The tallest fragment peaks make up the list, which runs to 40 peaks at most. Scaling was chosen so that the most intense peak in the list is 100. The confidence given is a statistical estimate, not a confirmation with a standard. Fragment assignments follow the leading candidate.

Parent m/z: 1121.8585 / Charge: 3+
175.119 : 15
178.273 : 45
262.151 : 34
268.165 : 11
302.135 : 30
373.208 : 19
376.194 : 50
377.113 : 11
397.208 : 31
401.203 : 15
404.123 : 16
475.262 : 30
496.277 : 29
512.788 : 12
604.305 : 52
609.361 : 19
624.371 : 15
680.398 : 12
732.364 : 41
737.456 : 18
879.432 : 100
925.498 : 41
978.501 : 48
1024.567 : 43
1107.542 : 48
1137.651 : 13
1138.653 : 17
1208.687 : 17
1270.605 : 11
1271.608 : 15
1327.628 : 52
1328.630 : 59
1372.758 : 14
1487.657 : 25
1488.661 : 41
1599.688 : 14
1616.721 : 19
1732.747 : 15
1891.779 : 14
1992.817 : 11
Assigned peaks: 175.119 (y1); 262.151 (y2); 268.165 (int. PAV); 302.135 (b3); 373.208 (a4); 376.194 (y3); 377.113 (int. TC[Carbamidomethyl]D); 397.208 (int. PAVE); 401.203 (b4); 475.262 (y4); 496.277 (int. PAVEV); 512.788 (b10^2); 604.305 (y5); 609.361 (int. PAVEVI); 732.364 (y6); 879.432 (y7); 925.498 (b9); 978.501 (y8); 1024.567 (b10); 1107.542 (y9); 1137.651 (b11); 1138.653 (b11 M+1); 1208.687 (b12); 1270.605 (y10); 1271.608 (y10 M+1); 1327.628 (y11); 1328.630 (y11 M+1); 1487.657 (y12); 1488.661 (y12 M+1); 1599.688 (y13-NH3); 1992.817 (y16)
Top candidate: VSDVKPAVEVIAYTC[Carbamidomethyl]DQ[Deamidated]C[Carbamidomethyl]GYEVFQEVNSR
Match confidence: toss-up, 60%
Other contenders: VSDVKPAVEVIAYTC[Carbamidomethyl]DQC[Carbamidomethyl]GYEVFQEVNSR with an M+1 precursor [toss-up, 40%]
Organism: Saccharomyces cerevisiae
Measured neutral mass: 3362.554 Da

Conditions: Sample: Saccharomyces cerevisiae. Crosslinking mass spectrometry was used to check the 3D organisation of the phosphorylated MCM2-7 double hexamer bound to Sld3-Sld7, especially the flexible Sld3/7 regions, in support of cryo-EM models. A single BS3-crosslinked preparation was digested and fractionated by size exclusion chromatography, and each fraction was analysed by LC-MS/MS, with some fractions injected twice. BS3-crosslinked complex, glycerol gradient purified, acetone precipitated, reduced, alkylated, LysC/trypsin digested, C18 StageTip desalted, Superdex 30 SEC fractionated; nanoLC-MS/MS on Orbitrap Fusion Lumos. Conditions of this sample: run type: fraction series; material: purified MCM2-7 double hexamer-Sld3/Sld7 protein complex; treatment: BS3 crosslinking; dose: 5 mM BS3; extract: tryptic peptides, size exclusion enriched crosslinked peptides; fraction: SEC fraction 9. Enzyme: trypsin. The peptides were measured on Orbitrap Fusion Lumos.